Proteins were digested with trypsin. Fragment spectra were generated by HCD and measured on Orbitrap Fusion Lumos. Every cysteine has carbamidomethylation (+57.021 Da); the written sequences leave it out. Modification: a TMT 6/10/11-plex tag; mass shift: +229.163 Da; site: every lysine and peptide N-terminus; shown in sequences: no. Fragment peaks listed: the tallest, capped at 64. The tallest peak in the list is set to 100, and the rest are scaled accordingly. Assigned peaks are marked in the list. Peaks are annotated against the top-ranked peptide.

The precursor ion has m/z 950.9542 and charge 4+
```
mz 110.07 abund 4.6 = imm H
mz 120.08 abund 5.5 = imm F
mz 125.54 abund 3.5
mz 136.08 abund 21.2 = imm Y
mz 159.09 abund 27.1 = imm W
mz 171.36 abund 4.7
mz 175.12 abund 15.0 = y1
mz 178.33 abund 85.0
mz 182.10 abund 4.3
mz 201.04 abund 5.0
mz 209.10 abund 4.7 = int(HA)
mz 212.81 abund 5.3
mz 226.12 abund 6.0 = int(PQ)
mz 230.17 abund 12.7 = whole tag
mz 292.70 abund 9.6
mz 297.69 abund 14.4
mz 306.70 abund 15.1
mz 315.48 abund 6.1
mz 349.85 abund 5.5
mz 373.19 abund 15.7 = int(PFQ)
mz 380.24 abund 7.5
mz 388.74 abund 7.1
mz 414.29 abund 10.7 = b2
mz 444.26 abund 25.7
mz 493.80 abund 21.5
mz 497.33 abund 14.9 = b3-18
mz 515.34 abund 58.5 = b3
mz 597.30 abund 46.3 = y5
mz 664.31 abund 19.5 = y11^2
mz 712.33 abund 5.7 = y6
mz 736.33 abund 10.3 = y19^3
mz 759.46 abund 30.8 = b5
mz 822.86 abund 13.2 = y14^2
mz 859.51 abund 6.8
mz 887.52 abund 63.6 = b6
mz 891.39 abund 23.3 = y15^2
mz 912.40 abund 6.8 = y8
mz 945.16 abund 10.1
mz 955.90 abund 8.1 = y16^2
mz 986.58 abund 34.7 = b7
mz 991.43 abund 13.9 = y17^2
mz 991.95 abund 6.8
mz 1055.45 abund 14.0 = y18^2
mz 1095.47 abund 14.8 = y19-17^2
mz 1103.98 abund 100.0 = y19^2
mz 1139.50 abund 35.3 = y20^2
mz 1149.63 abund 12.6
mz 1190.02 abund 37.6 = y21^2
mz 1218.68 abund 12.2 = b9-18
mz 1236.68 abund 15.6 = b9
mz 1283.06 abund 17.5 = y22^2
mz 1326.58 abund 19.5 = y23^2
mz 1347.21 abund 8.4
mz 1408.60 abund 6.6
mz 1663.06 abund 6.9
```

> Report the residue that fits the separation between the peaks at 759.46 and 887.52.
Spacing 128.06 -> glutamine (Q), residue mass 128.06.

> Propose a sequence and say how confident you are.
IATPFQVYSWTAPQAEHAMDCVRAEDAYTSR - confident

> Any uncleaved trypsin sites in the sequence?
Total missed: 1 (after R23).

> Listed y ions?
y1, y5, y6, y8, y11, y14, y15, y16, y17, y18, y19, y20, y21, y22 and y23.

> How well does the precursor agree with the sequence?
Since the calculated m/z is 950.9554, the error works out to -1.3 ppm.

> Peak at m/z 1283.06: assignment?
m/z 1283.06, ion y22^2, the last 22 residues (WTAPQAEHAMDCVRAEDAYTSR), charge 2+.